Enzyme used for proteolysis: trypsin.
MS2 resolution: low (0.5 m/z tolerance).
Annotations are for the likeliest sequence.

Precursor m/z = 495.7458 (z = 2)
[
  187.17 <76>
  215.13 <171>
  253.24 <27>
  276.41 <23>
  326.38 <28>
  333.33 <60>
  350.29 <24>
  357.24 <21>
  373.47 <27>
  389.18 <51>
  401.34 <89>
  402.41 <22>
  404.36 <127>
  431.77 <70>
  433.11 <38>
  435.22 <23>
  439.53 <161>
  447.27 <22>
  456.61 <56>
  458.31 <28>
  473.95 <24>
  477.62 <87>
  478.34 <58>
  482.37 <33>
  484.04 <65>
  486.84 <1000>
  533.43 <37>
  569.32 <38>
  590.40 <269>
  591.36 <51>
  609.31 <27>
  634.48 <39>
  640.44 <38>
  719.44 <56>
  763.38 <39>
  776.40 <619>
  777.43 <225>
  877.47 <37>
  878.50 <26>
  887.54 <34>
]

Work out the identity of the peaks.
  187.17 a2
  215.13 b2
  276.41 y2
  333.33 y3
  401.34 b4
  402.41 b4 iso1
  404.36 y4
  439.53 y9(2+)
  458.31 b5
  486.84 parent-18(2+)
  533.43 y5
  569.32 b6-18
  590.40 y6
  591.36 y6 iso1
  640.44 b7-18
  719.44 y7
  776.40 y8
  777.43 y8 iso1
  877.47 y9
  878.50 y9 iso1

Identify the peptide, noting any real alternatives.
LTGEGEAGTR
Conf.: firm
Other possibilities: n/a

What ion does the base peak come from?
That peak, m/z 486.84, is parent-18(2+): the whole peptide after loss of water.

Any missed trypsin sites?
There are none.

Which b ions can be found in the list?
b2, b4 and b5.